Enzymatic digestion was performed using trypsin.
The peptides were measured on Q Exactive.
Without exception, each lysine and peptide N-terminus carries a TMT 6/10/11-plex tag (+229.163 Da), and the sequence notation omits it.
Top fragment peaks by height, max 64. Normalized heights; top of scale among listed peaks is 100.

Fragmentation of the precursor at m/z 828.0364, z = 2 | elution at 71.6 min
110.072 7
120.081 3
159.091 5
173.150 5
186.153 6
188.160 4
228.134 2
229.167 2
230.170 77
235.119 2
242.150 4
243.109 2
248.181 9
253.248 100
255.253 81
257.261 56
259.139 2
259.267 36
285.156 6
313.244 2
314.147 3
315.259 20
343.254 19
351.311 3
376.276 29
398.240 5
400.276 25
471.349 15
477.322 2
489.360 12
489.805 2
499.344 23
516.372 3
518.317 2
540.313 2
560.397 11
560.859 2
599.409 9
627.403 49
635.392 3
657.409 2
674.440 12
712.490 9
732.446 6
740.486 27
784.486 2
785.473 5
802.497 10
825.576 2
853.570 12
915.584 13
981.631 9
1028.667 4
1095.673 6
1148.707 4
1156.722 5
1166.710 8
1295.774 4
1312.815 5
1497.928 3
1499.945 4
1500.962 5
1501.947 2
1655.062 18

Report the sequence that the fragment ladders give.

Precursor at m/z 828.0364 and 2+, hence neutral mass 1654.058 Da.

For the y series, read from the C-terminus and start from water plus a proton (19.018):
y1 376.276: +357.258 = K(+229.16)
y2 489.360: +113.084 = L/I
y3 560.397: +71.037 = A
y4 674.440: +114.043 = N
y5 802.497: +128.057 = Q
y6 915.584: +113.087 = L/I
y7 1028.667: +113.083 = L/I
y8 1156.722: +128.055 = Q
y? 1312.815: +156.093 = possibly R, or G + V
Spacing between the final y ion and MH+: 342.25 = L/I with the terminal +229.16

Stepping through the b ions from the N-terminus, beginning from a proton (1.007):
b1 343.254: +342.247 = L/I with the terminal +229.16
b2 400.276: +57.022 = G
b3 499.344: +99.068 = V
b4 627.403: +128.059 = Q
b5 740.486: +113.083 = L/I
b6 853.570: +113.084 = L/I
b7 981.631: +128.061 = Q
b8 1095.673: +114.042 = N
b9 1166.710: +71.037 = A
Going from the last b ion to the whole peptide (MH+ minus water): 470.34 = possibly K(+229.16) + L/I

Result: IGVQIIQNALK, 1654.055 Da (calculated). These steps cannot tell L from I.

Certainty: secure
Identified fragments: 230.170 = cleaved tag, 285.156 = int(GVQ), 314.147 = int(QNA), 315.259 = a1, 343.254 = b1, 376.276 = y1, 398.240 = int(GVQI), 400.276 = b2, 471.349 = a3, 489.360 = y2, 499.344 = b3, 560.397 = y3, 599.409 = a4, 627.403 = b4, 657.409 = y4-NH3, 674.440 = y4, 712.490 = a5, 740.486 = b5, 785.473 = y5-NH3, 802.497 = y5, 825.576 = a6, 853.570 = b6, 915.584 = y6, 981.631 = b7, 1028.667 = y7, 1095.673 = b8, 1148.707 = b9-H2O, 1156.722 = y8, 1166.710 = b9, 1312.815 = y10, 1655.062 = precursor